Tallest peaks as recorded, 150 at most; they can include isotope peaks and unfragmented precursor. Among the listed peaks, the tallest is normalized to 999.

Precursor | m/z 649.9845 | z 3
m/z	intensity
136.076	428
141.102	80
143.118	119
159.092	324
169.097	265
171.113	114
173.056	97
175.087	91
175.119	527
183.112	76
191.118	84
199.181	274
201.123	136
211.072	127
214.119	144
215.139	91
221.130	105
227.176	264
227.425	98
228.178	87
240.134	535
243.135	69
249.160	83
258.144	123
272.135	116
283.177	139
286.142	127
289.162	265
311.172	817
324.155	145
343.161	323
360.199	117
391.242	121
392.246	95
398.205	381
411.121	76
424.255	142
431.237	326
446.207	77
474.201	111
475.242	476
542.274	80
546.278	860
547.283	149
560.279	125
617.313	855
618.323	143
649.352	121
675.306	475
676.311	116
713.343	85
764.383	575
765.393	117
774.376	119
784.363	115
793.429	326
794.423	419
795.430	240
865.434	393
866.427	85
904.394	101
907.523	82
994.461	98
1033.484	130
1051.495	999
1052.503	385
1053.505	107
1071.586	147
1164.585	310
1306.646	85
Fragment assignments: 175.119 (y1 +R) | 289.162 (y2 +N) | 475.242 (y3 +W) | 546.278 (y4 +A) | 617.313 (y5 +A) | 764.383 (y6 +F) | 865.434 (y7 +T) | 994.461 (y8 +E) | 1051.495 (y9 +G) | 1164.585 (y10 +I) | 1306.646 (y12 +AA) | 173.056 (b2 +DG) | 286.142 (b3 +L) | 343.161 (b4 +G) | 474.201 (b5 +M) | 784.363 (b9) | 272.135 (y2-NH3) | 1033.484 (y9-H2O) | 258.144 (a3) | 446.207 (a5) | 141.102 (int PA-CO) | 143.118 (int GL-CO) | 169.097 (int PA) | 171.113 (int GL) | 214.119 (int AAA) | 240.134 (int PAA) | 311.172 (int PAAA) | 424.255 (int PAAAI) | 159.092 (imm W) | 547.283 (y4+i) | 765.393 (y6+i) | 1052.503 (y9+i) | 1053.505 (y9+2i)
Top candidate: DGLGMPAAAIGETFAAWNR [near certain, 99%]
Mods: none
Molecular formula: C86H130N24O26S
Theoretical neutral mass: 1946.9309 Da
Matched intensity: 62%
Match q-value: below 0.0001
Source protein: 6-phosphogluconate dehydrogenase, decarboxylating (Pden_2393, A1B4N7)
Location: 206-224

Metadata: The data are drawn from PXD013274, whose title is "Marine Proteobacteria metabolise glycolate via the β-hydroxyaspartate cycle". The sample analysed here came from Paracoccus denitrificans PD1222. Experimental condition: strain: PD1222; material: cells; time: mid-exponential phase; extract: SDS lysate, tryptic peptides (SP3). Cleavage enzyme: trypsin. What were the spectra measured on? Q Exactive.